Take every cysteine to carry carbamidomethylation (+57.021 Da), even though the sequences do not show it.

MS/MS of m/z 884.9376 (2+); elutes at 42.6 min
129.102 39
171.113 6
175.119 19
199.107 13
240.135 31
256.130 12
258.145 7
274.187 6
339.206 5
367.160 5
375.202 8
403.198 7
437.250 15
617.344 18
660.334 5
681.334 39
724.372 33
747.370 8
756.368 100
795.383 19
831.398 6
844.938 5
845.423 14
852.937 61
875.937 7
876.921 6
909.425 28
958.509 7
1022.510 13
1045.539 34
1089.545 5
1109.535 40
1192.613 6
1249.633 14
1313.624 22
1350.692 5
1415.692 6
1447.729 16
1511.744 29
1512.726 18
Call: KEPTGFSLNNPM[Oxidation]YVR, probability 99%
Mods: oxidation on M12
Calculated mass: 1767.8614 Da
Explained intensity: 85%
Protein: Stabilizer of axonemal microtubules 4 (SAXO4, Q7Z5V6)
Residues: 316-330
Protein's organism: Homo sapiens
Interpreted peaks: 171.113: internal PT-CO | 175.119: y1 | 199.107: internal PT | 240.135: b2-H2O | 256.130: internal PTG | 258.145: b2 | 274.187: y2 | 403.198: internal PTGF | 437.250: y3 | 617.344: y5-CH4SO | 660.334: b6 | 681.334: y5 | 724.372: y13-CH4SO++ | 747.370: b7 | 756.368: y13++ | 795.383: y6 | 845.423: y7-CH4SO | 852.937: prec-CH4SO++ | 875.937: prec-H2O++ | 909.425: y7 | 958.509: y8-CH4SO | 1022.510: y8 | 1045.539: y9-CH4SO | 1109.535: y9 | 1192.613: y10-CH4SO | 1249.633: y11-CH4SO | 1313.624: y11 | 1447.729: y13-CH4SO | 1511.744: y13

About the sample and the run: Sample species: Homo sapiens. For digestion, trypsin was used. Precursors were fragmented using HCD.